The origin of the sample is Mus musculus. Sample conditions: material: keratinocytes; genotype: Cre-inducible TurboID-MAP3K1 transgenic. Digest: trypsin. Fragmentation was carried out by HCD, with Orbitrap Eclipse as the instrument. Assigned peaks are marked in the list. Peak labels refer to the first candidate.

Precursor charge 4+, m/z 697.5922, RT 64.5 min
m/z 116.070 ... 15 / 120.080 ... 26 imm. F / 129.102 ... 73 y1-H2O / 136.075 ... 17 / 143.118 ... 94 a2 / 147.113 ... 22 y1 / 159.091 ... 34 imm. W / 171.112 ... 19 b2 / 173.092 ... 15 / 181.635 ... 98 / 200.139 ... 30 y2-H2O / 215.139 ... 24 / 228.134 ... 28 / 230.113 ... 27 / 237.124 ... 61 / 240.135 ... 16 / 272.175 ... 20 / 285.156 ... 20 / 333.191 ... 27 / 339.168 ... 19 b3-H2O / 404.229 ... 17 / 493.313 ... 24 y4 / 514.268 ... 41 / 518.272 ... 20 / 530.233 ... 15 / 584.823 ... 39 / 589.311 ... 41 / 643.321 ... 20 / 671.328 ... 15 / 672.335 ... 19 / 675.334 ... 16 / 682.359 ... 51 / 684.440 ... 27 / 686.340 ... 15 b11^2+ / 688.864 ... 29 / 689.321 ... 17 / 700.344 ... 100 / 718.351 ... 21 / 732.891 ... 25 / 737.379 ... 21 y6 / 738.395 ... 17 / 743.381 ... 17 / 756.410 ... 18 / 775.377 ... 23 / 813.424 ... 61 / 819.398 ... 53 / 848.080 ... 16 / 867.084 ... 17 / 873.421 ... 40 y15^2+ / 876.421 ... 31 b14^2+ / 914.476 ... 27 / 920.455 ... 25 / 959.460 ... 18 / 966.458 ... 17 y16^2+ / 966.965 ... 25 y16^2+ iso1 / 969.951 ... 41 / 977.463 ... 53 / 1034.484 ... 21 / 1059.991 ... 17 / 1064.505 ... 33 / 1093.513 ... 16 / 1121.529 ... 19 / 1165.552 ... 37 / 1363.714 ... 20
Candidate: AVE[+57.0215]EKIEWLESHQDADIEDFKAK
ID confidence: less likely, 10%
Lower-ranked matches: [+57.0215]-AVEEKIEWLESHQDADIEDFKAK [less likely, 10%]; AVEEKIE[+57.0215]WLESHQDADIEDFKAK [less likely, 5%]; AVEE[+57.0215]KIEWLESHQDADIEDFKAK [less likely, 5%]; something unlisted [more likely than not, 70%]
The site of the modification is ambiguous.
Measured neutral mass: 2786.340 Da